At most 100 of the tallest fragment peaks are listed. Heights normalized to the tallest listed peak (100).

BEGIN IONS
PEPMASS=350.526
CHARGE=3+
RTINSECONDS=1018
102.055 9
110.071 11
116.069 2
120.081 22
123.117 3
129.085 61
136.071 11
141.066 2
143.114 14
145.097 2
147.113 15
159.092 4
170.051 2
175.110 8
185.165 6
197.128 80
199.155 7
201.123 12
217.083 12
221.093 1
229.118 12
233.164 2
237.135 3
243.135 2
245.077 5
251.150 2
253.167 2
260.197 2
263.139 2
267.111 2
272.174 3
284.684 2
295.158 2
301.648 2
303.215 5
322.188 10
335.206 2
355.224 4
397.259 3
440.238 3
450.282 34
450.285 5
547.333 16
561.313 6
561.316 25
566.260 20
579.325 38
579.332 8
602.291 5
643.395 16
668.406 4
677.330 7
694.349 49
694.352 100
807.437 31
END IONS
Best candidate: EIIDEFRK
Reliability: firm
Modified residues: none
Elemental formula: C47H76N12O15
Monoisotopic mass: 1048.5553 Da
Matched intensity: 37%
Observed mass: 1048.556 Da
Order not fixed by the main ion series: E1-I2
Ion assignments: a1 102.06 | imm F 120.08 | y1 147.11 | b2 243.14 | y2 303.22 | y3 450.28 | y4-H2O 561.31 | y4 579.33 | y5-NH3 677.33 | y5 694.35 | y6 807.44

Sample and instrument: Proteolytic enzyme: trypsin.